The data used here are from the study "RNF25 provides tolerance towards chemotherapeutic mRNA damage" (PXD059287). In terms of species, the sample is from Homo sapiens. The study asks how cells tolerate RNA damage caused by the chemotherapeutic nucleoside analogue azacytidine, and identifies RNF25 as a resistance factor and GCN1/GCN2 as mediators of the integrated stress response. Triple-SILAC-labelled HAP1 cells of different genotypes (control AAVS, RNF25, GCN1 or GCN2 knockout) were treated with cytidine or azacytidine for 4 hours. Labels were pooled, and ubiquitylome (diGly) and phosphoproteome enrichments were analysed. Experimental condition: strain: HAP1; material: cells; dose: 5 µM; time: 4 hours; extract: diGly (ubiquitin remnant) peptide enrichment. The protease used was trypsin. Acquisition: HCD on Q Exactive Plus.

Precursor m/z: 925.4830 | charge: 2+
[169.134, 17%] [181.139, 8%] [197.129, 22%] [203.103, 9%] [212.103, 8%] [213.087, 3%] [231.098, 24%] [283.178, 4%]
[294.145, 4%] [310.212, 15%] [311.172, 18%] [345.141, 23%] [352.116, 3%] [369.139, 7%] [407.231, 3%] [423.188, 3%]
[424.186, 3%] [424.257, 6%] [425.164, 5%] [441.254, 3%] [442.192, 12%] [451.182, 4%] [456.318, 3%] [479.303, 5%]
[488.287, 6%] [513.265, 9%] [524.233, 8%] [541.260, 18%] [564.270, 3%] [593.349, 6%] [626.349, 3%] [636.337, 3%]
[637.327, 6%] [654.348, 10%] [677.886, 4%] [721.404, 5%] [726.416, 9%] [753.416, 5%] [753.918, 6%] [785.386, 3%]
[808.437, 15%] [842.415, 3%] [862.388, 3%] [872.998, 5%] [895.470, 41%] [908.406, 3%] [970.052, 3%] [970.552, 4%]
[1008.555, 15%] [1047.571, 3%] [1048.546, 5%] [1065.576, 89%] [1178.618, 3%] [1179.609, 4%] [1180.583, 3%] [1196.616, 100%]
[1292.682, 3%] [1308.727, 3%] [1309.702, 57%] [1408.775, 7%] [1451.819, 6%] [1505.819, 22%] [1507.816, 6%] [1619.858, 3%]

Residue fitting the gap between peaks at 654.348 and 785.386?
With a residue mass of 131.040, methionine (M) matches the gap of 131.038.

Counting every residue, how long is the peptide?
The peptide has 17 residues.

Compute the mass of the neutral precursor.
The expression (m/z − 1.00728) × 2 evaluates to 1848.951 Da.

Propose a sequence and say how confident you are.
TENPVIMGLSSQNGQLR(+6.02) (very high, 99%)

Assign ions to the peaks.
169.134: internal PV-CO, 181.139: y1, 197.129: internal PV, 203.103: a2, 212.103: internal NP, 213.087: b2-H2O, 231.098: b2, 310.212: internal PVI, 311.172: internal NPV, 345.141: b3, 424.186: b4-H2O, 424.257: internal NPVI, 425.164: b4-NH3, 441.254: internal PVIM, 442.192: b4, 479.303: y4, 513.265: a5, 524.233: b5-NH3, 541.260: b5, 593.349: y5, 626.349: a6, 636.337: b6-H2O, 637.327: b6-NH3, 654.348: b6, 721.404: y6, 753.416: y14^2, 753.918: y14^2 isotope, 785.386: b7, 808.437: y7, 842.415: b8, 895.470: y8, 1008.555: y9, 1047.571: y10-H2O, 1048.546: y10-NH3, 1065.576: y10, 1178.618: y11-H2O, 1196.616: y11, 1292.682: y12-NH3, 1309.702: y12, 1408.775: y13, 1505.819: y14, 1619.858: y15

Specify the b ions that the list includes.
b2, b3, b4, b5, b6, b7 and b8.